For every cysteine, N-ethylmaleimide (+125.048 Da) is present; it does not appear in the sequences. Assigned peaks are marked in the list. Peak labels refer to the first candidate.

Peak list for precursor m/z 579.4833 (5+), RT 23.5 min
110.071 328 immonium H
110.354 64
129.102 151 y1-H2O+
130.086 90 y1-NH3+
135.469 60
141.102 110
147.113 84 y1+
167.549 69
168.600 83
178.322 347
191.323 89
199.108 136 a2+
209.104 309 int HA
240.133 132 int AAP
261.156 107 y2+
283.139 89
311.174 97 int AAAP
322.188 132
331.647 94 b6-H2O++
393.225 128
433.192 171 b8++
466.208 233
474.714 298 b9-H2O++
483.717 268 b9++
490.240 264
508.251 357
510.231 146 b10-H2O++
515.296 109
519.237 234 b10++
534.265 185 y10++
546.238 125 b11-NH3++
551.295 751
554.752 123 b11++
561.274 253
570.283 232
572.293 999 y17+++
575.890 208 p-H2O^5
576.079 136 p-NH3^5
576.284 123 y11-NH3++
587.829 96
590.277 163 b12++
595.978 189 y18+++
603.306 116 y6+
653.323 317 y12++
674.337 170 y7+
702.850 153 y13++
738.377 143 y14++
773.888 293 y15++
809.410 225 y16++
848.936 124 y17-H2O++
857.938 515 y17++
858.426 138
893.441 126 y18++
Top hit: PETQHSANTAAAPAAAVHTQQHAGEGVNK (confidence 99%)
Modifications: none
Calculated monoisotopic mass: 2892.3863 Da
Matched intensity: 66%
Cleavages seen: 15 of 28
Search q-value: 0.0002
Organism: Rhodotorula toruloides
Precursor neutral mass: 2892.380 Da
Peptide ends: one end was not made by the enzyme
Order not shown by the fragments: P1-N8, H18-T19, Q20-H22, G24-V27

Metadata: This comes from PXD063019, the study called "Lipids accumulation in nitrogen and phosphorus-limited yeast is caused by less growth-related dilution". Organisms in this study: Yarrowia lipolytica and Rhodotorula toruloides. Protein digestion was performed with trypsin. The experiment used HCD for fragmentation.